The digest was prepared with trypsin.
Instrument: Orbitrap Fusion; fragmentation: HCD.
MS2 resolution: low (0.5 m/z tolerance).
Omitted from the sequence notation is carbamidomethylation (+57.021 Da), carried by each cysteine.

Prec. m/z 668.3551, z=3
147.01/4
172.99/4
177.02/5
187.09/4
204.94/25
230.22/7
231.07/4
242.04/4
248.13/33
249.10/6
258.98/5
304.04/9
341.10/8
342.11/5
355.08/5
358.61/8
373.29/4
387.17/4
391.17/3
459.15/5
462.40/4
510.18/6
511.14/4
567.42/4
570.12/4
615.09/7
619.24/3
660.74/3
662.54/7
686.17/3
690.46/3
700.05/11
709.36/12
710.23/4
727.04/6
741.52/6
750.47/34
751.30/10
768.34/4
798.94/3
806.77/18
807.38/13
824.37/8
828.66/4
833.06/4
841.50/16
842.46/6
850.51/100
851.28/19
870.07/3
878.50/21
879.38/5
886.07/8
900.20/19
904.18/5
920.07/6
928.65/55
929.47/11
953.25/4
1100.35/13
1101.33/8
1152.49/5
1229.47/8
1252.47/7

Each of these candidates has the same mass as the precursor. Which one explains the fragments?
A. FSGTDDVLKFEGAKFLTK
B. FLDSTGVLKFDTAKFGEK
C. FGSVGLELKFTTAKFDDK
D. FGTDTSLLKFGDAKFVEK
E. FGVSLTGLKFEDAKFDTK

Answer E: FGVSLTGLKFEDAKFDTK.

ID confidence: very strong
Marked peaks:
* 147.01 = y1
* 248.13 = y2
* 510.18 = y4
* 709.36 = y6
* 355.08 = y6++
* 824.37 = y7
* 953.25 = y8
* 1100.35 = y9
* 700.05 = y12++
* 750.47 = y13++
* 806.77 = y14++
* 850.51 = y15++
* 900.20 = y16++
* 928.65 = y17++
* 204.94 = b2
* 304.04 = b3
* 391.17 = b4
* 878.50 = b16++
* 841.50 = y15-H2O++
* 187.09 = b2-H2O
* 177.02 = a2
* 710.23 = y6 M+1
* 1101.33 = y9 M+1